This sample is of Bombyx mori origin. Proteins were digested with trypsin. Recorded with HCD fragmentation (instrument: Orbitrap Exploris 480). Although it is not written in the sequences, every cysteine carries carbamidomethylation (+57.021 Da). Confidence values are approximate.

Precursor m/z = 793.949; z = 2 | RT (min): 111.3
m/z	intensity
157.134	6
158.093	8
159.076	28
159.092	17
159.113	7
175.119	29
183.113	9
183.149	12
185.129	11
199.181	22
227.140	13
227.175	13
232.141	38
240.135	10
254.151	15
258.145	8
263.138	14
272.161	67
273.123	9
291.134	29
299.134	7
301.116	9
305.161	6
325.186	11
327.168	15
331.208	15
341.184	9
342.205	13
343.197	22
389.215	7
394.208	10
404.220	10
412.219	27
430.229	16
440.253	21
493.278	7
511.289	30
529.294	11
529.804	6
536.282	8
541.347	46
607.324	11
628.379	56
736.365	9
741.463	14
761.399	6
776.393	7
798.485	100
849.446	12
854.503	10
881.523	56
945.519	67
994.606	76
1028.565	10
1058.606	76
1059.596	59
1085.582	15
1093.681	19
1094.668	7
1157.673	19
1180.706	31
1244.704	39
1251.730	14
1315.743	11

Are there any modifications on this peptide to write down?
Yes, record oxidation on M8.

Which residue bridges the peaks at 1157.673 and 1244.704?
They sit 87.031 apart, and that matches serine (S) (residue mass 87.032).

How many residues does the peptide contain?
Number of residues: 16.

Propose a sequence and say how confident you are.
1. SALASVIM[+15.9949]GLSPIVGR | very strong, 99%

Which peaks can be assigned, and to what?
175.119 is y_1; 232.141 is y_2; 331.208 is y_3; 541.347 is y_5; 628.379 is y_6; 741.463 is y_7; 798.485 is y_8; 945.519 is y_9; 1058.606 is y_10; 529.804 is y_10(2+); 1157.673 is y_11; 1244.704 is y_12; 1315.743 is y_13; 159.076 is b_2; 272.161 is b_3; 343.197 is b_4; 430.229 is b_5; 529.294 is b_6; 158.093 is y_1-NH3; 881.523 is y_9-CH4SO; 994.606 is y_10-CH4SO; 1180.706 is y_12-CH4SO; 254.151 is b_3-H2O; 325.186 is b_4-H2O; 412.219 is b_5-H2O; 511.289 is b_6-H2O; 157.134 is internal-AL-CO; 185.129 is internal-AL; 240.135 is internal-ASV-H2O; 258.145 is internal-ASV

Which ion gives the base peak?
At m/z 798.485 the ion is y_8, which denotes the last 8 residues (GLSPIVGR), charge 1+.

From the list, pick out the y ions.
y1, y2, y3, y5, y6, y7, y8, y9, y10, y11, y12 and y13.